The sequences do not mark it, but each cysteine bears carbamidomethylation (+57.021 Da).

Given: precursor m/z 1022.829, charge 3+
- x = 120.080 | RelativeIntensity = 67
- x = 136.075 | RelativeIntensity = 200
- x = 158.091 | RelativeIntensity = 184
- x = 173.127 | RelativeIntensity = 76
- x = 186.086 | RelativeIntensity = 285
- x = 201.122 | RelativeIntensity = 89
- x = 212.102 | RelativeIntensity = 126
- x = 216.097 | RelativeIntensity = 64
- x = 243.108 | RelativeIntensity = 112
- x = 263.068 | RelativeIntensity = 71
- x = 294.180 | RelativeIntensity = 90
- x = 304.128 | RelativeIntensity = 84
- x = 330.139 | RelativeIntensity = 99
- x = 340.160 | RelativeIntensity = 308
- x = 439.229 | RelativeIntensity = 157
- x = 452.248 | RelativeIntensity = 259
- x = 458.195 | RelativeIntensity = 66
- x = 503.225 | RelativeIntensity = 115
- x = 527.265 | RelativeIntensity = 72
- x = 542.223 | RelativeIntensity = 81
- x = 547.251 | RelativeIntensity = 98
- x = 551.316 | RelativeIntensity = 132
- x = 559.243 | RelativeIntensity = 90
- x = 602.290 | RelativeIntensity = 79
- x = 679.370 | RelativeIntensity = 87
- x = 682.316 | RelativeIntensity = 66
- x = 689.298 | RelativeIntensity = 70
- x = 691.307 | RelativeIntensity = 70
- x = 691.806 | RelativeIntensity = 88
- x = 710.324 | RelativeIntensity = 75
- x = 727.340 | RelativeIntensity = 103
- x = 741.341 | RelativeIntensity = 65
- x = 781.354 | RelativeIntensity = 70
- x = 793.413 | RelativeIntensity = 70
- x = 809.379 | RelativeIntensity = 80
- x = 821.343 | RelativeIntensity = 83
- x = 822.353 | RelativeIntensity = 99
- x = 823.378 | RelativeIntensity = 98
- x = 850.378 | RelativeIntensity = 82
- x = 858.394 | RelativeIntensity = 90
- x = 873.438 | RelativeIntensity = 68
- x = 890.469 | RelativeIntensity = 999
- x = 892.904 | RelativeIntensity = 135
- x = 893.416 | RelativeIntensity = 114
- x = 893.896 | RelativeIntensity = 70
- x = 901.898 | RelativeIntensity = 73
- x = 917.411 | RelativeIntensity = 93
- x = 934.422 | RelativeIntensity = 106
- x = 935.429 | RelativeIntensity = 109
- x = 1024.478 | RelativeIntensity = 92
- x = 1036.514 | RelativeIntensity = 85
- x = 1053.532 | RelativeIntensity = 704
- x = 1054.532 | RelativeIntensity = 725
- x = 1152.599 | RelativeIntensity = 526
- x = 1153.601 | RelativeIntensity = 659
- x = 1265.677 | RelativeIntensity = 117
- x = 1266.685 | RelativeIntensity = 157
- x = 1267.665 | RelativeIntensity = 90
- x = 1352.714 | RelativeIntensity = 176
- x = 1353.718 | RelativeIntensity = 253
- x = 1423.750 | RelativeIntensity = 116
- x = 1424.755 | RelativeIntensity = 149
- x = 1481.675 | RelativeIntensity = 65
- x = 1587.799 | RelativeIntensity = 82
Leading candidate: NAGSQTFDIGKDM[+15.9949]VYASIVYPNQVSAFK, 99%
Mods: oxidation on M13
Molecular formula: C137H208N34O44S
Backbone bonds with an ion: 19 of 27
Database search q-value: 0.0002
Observed mass: 3065.465 Da
Explained peaks: {"294.180": "y2", "452.248": "y4", "551.316": "y5", "679.370": "y6", "793.413": "y7", "890.469": "y8", "1053.532": "y9", "527.265": "y9^2+", "1152.599": "y10", "1265.677": "y11", "1352.714": "y12", "1423.750": "y13", "186.086": "b2", "243.108": "b3", "330.139": "b4", "458.195": "b5", "559.243": "b6", "821.343": "b8", "934.422": "b9", "691.307": "b13^2+", "873.438": "y8-17", "1036.514": "y9-17", "542.223": "b6-17", "158.091": "a2", "173.127": "int SI-28", "201.122": "int SI", "212.102": "int PN", "216.097": "int SQ", "263.068": "int DM[+15.9949]", "340.160": "int PNQ", "439.229": "int PNQV", "503.225": "int YPNQ", "120.080": "immonium F", "136.075": "immonium Y", "691.806": "b13^2+ isotope", "935.429": "b9 isotope", "1054.532": "y9 isotope", "1153.601": "y10 isotope", "1266.685": "y11 isotope", "1353.718": "y12 isotope", "1424.755": "y13 isotope"}

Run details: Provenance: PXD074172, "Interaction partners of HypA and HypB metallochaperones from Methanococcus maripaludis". Sample origin: Methanococcus maripaludis. The sample: material: Strep-Tactin affinity-purified protein complexes. Protein digestion was performed with trypsin. Data were collected on Orbitrap Fusion Lumos.